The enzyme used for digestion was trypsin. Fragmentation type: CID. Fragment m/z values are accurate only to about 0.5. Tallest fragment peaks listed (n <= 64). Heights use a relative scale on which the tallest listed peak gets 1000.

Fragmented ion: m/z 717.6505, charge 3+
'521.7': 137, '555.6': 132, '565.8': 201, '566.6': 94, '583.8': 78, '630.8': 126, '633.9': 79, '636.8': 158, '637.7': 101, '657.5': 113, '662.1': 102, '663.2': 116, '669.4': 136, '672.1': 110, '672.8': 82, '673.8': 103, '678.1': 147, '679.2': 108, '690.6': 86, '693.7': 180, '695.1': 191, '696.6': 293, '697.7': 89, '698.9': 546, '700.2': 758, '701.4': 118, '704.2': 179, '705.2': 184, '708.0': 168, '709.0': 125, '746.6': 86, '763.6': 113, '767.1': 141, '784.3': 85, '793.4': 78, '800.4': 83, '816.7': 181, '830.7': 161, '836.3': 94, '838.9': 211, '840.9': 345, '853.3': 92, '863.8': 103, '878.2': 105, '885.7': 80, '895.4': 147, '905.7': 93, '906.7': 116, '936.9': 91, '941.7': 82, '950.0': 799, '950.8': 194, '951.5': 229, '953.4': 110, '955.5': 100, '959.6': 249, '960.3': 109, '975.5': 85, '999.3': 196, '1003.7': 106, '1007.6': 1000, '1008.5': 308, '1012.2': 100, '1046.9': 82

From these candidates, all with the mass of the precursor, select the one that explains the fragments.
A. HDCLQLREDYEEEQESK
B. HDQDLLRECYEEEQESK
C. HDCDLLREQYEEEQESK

The answer is C. Counting the matched b and y ions gives 9 for A, 11 for B and 14 for C.

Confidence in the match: high, 99%
Fragment ions: y15^3 (633.9) | y12^2 (784.3) | y13^2 (840.9) | b7 (853.3) | b14-H2O^2 (885.7) | y15^2 (950.0) | b15^2 (959.6) | y16^2 (1007.6)